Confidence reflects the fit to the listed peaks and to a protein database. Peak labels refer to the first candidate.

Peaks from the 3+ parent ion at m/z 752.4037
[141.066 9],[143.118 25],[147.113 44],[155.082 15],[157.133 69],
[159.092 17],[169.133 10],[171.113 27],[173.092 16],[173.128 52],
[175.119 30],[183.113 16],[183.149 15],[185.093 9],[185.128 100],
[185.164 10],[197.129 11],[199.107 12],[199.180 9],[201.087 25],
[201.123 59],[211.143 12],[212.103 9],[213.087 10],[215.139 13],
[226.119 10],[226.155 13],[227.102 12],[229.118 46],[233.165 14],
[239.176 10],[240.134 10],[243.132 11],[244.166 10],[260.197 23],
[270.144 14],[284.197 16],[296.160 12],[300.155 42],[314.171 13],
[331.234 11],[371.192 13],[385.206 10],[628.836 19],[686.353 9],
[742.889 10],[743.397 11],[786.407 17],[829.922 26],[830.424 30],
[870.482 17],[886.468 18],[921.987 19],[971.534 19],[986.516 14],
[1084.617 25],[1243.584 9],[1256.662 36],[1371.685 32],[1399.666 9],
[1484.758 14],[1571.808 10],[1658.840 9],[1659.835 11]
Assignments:
y(1)	147.113
y(2)	260.197
y(3)	331.234
y(7)	870.482
y(8)	971.534
y(9)	1084.617
y(11)	1256.662
y(11) 2+	628.836
y(12)	1371.685
y(12) 2+	686.353
y(13) 2+	742.889
y(14)	1571.808
y(14) 2+	786.407
y(15)	1658.840
y(15) 2+	829.922
y(16) 2+	886.468
y(17) 2+	921.987
b(2)	185.128
b(3)	284.197
a(2)	157.133
AV-CO internal	143.118
AV internal	171.113
EA-CO internal	173.092
LS-CO internal	173.128
LS-H2O internal	183.113
LT-H2O internal	197.129
EA internal	201.087
LS internal	201.123
LT internal	215.139
VE internal	229.118
EAL-H2O internal	296.160
AVE internal	300.155
EAL internal	314.171
AVEA internal	371.192
y(13) 2+ isotope	743.397
y(15) 2+ isotope	830.424
y(15) isotope	1659.835
Proposed sequence: LAVEALSSLDGDLTGRYYALK (secure, 99%)
Mods: none | Precursor mass error: +2.1 ppm | Matched intensity: 74% | Bonds covered: 15 of 20 | From protein: Creatine kinase B-type (CKB, A0A9L0S9S1) | Location: 239-259 | Organism: Equus caballus | Observed mass: 2254.189 Da | Order not fixed by the main ion series: L1-A2, G11-D12, G15-Y18

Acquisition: organism=Equus caballus. Protein digestion was performed with trypsin. Ions fragmented via HCD.